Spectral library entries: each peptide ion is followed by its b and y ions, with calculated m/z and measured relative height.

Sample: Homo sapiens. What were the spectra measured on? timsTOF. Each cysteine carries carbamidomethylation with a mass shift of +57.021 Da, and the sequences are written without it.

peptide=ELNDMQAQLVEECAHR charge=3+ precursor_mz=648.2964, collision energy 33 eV
312.178(67) y2;357.177(43) b3;507.245(53) y8^2;
543.246(40) y4;606.793(97) y10^2;670.822(52) y11^2;
672.288(65) y5;731.303(32) b6;736.343(44) y12^2;
793.856(68) y13^2;801.331(43) y6;802.340(27) b7;
850.878(100) y14^2;900.399(28) y7;930.399(37) b8;
1013.483(29) y8;1141.542(53) y9;1142.551(38) b10

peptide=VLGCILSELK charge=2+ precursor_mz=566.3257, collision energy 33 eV
476.271(34) y4;589.356(78) y5;656.380(56) b6;
702.440(45) y6;862.470(41) y7;919.492(100) y8;
1032.576(30) y9

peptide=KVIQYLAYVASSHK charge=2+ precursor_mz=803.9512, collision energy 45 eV
341.255(34) b3;371.204(72) y3;458.236(15) y4;
529.273(100) y5;628.341(70) y6;632.377(45) b5;
745.461(37) b6;791.405(51) y7;862.442(52) y8;
975.526(50) y9;979.561(18) b8;1138.589(42) y10;
1149.667(38) b10;1266.648(71) y11

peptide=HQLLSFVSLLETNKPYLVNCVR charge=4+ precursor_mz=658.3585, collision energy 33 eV
363.700(46) b6^2;379.209(63) b3;492.293(30) b4;
579.325(38) b5;631.837(47) y10^2;647.329(51) y5;
682.361(34) y11^2;726.393(59) b6;746.882(68) y12^2;
760.413(27) y6;803.424(100) y13^2;825.462(58) b7;
903.483(44) y15^2;912.494(21) b8;923.477(33) y7;
1020.530(16) y8

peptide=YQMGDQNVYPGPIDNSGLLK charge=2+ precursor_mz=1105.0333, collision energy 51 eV
292.129(71) b2;423.170(100) b3;430.302(36) y4;
595.218(93) b5;631.377(42) y6;936.388(22) b8;
956.541(24) y9;1013.563(78) y10;1099.451(30) b9;
1110.615(57) y11;1273.679(74) y12;1372.747(66) y13

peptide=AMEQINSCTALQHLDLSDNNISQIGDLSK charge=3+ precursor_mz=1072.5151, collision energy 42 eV
460.186(58) b4;519.277(89) y5;573.270(56) b5;
632.361(42) y6;687.313(62) b6;752.386(79) y14^2;
760.420(26) y7;774.345(73) b7;847.452(79) y8;
960.536(30) y9;1055.542(100) y19^2;1071.483(93) b19^2;
1074.579(43) y10;1091.061(29) y20^2;1185.047(54) b21^2;
1303.649(56) y12;1322.138(80) y24^2;1377.645(92) b25^2;
1378.680(81) y25^2;1390.681(21) y13